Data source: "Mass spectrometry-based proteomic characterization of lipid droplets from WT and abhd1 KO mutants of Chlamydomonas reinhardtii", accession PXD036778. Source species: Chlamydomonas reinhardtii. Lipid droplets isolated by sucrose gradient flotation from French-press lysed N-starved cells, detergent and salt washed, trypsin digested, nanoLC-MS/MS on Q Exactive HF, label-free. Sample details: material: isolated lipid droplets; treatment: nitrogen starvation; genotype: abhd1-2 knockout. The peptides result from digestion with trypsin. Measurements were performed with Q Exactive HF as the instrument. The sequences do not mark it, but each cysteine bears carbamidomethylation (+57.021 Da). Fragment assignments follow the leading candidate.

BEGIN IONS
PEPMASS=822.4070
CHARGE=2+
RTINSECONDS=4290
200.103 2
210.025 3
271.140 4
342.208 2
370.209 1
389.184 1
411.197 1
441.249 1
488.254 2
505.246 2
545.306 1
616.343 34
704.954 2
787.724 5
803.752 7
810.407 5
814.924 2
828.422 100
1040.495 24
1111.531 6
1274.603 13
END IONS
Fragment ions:
200.103: b3
271.140: b4
370.209: b5
545.306: y5
616.343: y6
810.407: y8-H2O
828.422: y8
1040.495: y10
1111.531: y11
1274.603: y12
Ranked matches:
1. GAAAVYAPDPN[Deamidated]AGALER - 0.99
Mods: deamidation on N11
Formula: C71H110N20O25
Calculated mass: 1642.7951 Da
Mass error: +2.6 ppm
Protein: Uncharacterized protein (CHLRE_06g278102v5, A0A2K3DNW4)
Order not shown by the fragments: G1-A3, P8-D9, P10-N11, G13-R17